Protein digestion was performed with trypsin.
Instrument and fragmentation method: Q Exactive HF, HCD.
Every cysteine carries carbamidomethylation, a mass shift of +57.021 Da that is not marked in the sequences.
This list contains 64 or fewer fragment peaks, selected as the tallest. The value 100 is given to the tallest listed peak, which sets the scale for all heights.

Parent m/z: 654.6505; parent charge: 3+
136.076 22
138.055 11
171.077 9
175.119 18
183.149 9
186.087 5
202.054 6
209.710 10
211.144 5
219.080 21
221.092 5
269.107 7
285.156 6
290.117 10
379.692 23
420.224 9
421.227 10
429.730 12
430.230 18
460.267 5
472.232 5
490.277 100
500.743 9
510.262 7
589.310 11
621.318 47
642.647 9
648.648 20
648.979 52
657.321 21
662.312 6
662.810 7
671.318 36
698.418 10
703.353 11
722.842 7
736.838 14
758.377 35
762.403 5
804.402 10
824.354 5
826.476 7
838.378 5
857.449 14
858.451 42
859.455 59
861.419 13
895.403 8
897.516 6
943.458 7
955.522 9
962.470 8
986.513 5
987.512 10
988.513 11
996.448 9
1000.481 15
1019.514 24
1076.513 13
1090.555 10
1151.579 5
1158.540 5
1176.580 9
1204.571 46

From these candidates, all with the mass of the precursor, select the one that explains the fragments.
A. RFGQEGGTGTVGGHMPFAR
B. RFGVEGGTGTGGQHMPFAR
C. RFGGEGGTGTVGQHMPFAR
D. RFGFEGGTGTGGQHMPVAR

B

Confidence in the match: 99%
Assigned peaks:
490.277 → y(4)
648.979 → prec-NH3^3+
621.318 → y(5)
1204.571 → b(13)
671.318 → b(14)^2+
758.377 → y(6)
379.692 → y(6)^2+
648.648 → prec-H2O^3+
175.119 → y(1)
1000.481 → y(9)
736.838 → b(15)^2+
1076.513 → b(12)
861.419 → b(9)
703.353 → b(7)
589.310 → b(5)
804.402 → b(8)
1176.580 → a(13)
500.743 → y(9)^2+
962.470 → b(10)
662.810 → b(14)-NH3^2+
943.458 → y(8)
269.107 → int HM
662.312 → b(14)-H2O^2+
186.087 → int GQ
460.267 → b(4)
1158.540 → y(11)
472.232 → y(8)^2+